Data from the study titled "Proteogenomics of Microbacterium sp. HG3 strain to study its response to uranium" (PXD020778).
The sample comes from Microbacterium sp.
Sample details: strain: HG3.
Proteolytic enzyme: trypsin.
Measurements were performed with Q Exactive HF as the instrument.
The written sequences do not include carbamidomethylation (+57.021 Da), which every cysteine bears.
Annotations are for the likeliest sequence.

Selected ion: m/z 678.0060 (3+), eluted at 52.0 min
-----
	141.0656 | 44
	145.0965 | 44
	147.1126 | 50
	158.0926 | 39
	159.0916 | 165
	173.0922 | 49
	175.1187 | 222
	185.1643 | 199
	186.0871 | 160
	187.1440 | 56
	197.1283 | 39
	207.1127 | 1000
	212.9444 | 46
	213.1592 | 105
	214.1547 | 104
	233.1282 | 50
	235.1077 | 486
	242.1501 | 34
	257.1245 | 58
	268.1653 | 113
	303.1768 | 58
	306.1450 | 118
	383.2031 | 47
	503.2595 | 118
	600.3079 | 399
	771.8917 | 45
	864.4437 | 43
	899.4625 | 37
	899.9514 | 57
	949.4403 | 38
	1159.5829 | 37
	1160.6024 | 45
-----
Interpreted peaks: 175.1187: y1 +R; 503.2595: y5; 600.3079: y6 +P; 949.4403: y8 +WY; 1159.5829: y10 +PI; 899.4625: y16++; 235.1077: b2 +AY; 306.1450: b3 +A; 158.0926: y1-NH3; 207.1127: a2; 186.0871: internal-AN; 257.1245: internal-ANA; 383.2031: internal-PER; 159.0916: W immonium
Peptide: AYANAPERPIWYPGSPSR
How sure: fairly confident, 90%
Molecular formula: C93H134N26O26; Calculated mass: 2030.9963 Da; Mass error: -0.0 ppm; Neutral mass: 2030.996 Da; Stretches of unproven order: A1-Y2, N4-R8, P9-I10, W11-Y12, G14-S17